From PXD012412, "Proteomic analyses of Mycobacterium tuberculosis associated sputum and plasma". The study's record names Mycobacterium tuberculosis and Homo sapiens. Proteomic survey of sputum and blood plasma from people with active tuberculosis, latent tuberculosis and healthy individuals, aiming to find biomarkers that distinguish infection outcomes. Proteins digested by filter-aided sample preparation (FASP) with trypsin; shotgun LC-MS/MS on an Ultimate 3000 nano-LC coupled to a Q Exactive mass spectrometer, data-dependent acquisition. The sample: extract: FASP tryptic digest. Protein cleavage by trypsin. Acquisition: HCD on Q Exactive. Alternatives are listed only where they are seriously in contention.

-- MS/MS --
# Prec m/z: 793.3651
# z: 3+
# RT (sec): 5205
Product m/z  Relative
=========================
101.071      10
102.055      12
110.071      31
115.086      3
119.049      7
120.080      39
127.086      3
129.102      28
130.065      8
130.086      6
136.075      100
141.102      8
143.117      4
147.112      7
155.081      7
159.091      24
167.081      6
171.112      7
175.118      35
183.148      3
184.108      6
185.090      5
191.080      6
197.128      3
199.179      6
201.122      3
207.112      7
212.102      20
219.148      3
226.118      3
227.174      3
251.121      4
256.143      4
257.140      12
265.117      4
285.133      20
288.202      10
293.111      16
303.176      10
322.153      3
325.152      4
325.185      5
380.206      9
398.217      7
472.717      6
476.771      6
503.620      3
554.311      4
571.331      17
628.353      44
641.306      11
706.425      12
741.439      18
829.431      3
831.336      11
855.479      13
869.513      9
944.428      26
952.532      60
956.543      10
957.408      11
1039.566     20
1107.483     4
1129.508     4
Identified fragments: [(175.118, "y1 +R"), (288.202, "y2 +I"), (571.331, "y4 +PW"), (628.353, "y5 +G"), (741.439, "y6 +L"), (855.479, "y7 +N"), (952.532, "y8 +P"), (476.771, "y8 2+"), (1039.566, "y9 +S"), (285.133, "b2 +HF"), (398.217, "b3 +I"), (641.306, "b5 +QD"), (831.336, "b7 +SC"), (944.428, "b8 +L"), (472.717, "b8 2+"), (1107.483, "b9 +Y"), (554.311, "y4-NH3"), (380.206, "b3-H2O"), (257.140, "a2"), (127.086, "int. GP-CO"), (143.117, "int. LG-CO"), (155.081, "int. GP"), (167.081, "int. SP-H2O"), (171.112, "int. LG"), (184.108, "int. PN-CO"), (185.090, "int. SP"), (212.102, "int. PN"), (265.117, "int. YE-CO"), (293.111, "int. YE"), (325.185, "int. PNL"), (101.071, "immonium Q"), (102.055, "immonium E"), (110.071, "immonium H"), (120.080, "immonium F"), (136.075, "immonium Y"), (159.091, "immonium W")]
Proposed sequence: HFIQDSCLYECSPNLGPWIR
Match probability: 90%
Modified residues: none | Theoretical neutral mass: 2377.0984 Da | Precursor error: -10.5 ppm | Explained intensity: 78% | Source protein: Folate receptor gamma (FOLR3, P41439) | Position in protein: 99-118 | Order taken from the database: H1-F2, Q4-D5, S6-C7, E10-C11, P17-W18